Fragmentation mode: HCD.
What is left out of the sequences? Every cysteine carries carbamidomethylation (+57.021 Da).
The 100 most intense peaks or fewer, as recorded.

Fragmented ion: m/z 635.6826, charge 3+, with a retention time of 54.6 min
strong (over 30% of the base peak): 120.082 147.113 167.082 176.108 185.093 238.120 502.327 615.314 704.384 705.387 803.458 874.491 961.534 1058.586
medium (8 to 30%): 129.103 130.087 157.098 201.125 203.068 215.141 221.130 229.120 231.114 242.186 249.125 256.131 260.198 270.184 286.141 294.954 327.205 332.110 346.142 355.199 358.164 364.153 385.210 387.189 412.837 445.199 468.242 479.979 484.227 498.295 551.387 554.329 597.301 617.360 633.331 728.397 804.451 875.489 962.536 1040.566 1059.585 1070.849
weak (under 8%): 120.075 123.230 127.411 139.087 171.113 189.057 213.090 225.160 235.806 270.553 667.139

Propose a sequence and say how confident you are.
{"FTDLGVLTPSAVSDELIK": "99%"}

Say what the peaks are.
y1 (147.113), y2 (260.198), y4 (502.327), y5 (617.360), y6 (704.384), y7 (803.458), y8 (874.491), y9 (961.534), y10 (1058.586), b2 (249.125), b3 (364.153), b6 (633.331), y1-H2O (129.103), y1-NH3 (130.087), y2-H2O (242.186), y10-H2O (1040.566), b2-H2O (231.114), b3-H2O (346.142), b6-H2O (615.314), b7-H2O (728.397), a2 (221.130), GV internal (157.098), PS-H2O internal (167.082), LG internal (171.113), PS internal (185.093), DL-CO internal (201.125), SD internal (203.068), LT internal (215.141), DL internal (229.120), PSA-H2O internal (238.120), PSA internal (256.131), LGV internal (270.184), DLG internal (286.141), SDE internal (332.110), PSAV internal (355.199), DEL internal (358.164), DLGV internal (385.210), TDLG internal (387.189), SDEL internal (445.199), imm F (120.082), y6 iso1 (705.387), y8 iso1 (875.489), y9 iso1 (962.536), y10 iso1 (1059.585)

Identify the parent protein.
Translation initiation factor eIF2B subunit alpha (EIF2B1, Q14232), residues 285 to 302.

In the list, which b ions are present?
b2, b3 and b6.

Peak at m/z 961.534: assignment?
mz=961.534; ion=y9; description=the last 9 residues (SAVSDELIK), charge 1+